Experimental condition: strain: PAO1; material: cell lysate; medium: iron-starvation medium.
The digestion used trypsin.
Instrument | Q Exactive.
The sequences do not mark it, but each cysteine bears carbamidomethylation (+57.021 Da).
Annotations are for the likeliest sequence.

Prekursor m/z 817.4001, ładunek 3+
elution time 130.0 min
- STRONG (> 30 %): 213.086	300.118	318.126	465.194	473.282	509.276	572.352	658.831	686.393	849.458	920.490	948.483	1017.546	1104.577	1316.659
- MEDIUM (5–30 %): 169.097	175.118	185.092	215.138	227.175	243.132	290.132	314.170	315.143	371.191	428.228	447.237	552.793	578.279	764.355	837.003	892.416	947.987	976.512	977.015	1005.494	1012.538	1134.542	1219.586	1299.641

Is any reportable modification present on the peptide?
None.

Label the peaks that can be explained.
175.118 → y1 +R
473.282 → y5
572.352 → y6 +V
686.393 → y7 +N
849.458 → y8 +Y
920.490 → y9 +A
1017.546 → y10 +P
509.276 → y10^2
1104.577 → y11 +S
552.793 → y11^2
1316.659 → y13 +PD
658.831 → y13^2
318.126 → b2 +MW
465.194 → b3 +F
578.279 → b4 +L
764.355 → b5 +W
892.416 → b6 +Q
1005.494 → b7 +L
1134.542 → b8 +E
1299.641 → y13-NH3
300.118 → b2-H2O
290.132 → a2
169.097 → internal PA
185.092 → internal SP
213.086 → internal PD
215.138 → internal LE-CO
243.132 → internal LE
315.143 → internal WQ
371.191 → internal QLE
428.228 → internal LWQ
447.237 → internal WFL

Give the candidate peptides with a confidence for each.
MWFLWQLEPDSPAYNVGGLAR, 0.99

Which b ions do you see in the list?
b2, b3, b4, b5, b6, b7 and b8.

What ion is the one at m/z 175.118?
m/z 175.118 is labelled y1, which refers to the last residue (R), charge 1+.

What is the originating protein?
PvdL (pvdL, Q9I157), residues 1738 to 1758.